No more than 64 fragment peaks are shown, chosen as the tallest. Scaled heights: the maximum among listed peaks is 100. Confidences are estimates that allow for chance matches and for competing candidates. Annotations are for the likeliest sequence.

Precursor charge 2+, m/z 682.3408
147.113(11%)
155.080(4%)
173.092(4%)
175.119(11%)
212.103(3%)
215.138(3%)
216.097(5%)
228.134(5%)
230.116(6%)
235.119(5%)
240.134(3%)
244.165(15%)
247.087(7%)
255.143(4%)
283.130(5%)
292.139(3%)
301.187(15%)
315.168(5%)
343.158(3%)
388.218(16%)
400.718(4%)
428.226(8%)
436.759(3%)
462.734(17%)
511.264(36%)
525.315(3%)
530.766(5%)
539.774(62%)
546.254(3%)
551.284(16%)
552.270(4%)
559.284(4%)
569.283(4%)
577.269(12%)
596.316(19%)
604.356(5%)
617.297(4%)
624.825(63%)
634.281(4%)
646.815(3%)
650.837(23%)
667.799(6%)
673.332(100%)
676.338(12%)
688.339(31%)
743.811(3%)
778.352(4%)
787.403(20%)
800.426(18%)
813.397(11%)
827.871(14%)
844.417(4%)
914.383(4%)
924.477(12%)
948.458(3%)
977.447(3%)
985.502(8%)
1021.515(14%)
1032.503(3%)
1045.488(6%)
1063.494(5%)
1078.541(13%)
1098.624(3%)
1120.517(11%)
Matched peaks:
| m/z | ion |
|---|---|
| 147.113 | y1 |
| 155.080 | internal GP |
| 228.134 | internal GIG |
| 235.119 | internal PH |
| 244.165 | y2 |
| 292.139 | internal GPH |
| 301.187 | y3 |
| 315.168 | a4 |
| 343.158 | b4 |
| 388.218 | y4 |
| 462.734 | y8^2 |
| 511.264 | y9^2 |
| 530.766 | y10-18^2 |
| 539.774 | y10^2 |
| 551.284 | y5 |
| 577.269 | b6 |
| 596.316 | y11^2 |
| 624.825 | y12^2 |
| 673.332 | precursor-18^2 |
| 676.338 | b7 |
| 688.339 | y6 |
| 787.403 | y7 |
| 813.397 | b8 |
| 924.477 | y8 |
| 1021.515 | y9 |
| 1045.488 | b10-18 |
| 1063.494 | b10 |
| 1078.541 | y10 |
| 1120.517 | b11 |
Possible sequences:
  N[Deamidated]GIGPHVHYSGPK (confidence 0.50)
  N[Deamidated]GLGPHVHYSGPK (confidence 0.50)
Measured neutral mass: 1362.667 Da

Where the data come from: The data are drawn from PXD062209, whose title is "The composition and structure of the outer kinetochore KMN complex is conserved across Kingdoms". This sample is of Arabidopsis thaliana origin. Sample details: material: cell suspension culture; extract: GSrhino affinity purification, on-bead digest. Digestion was done with trypsin. The experiment used Q Exactive as its mass spectrometer.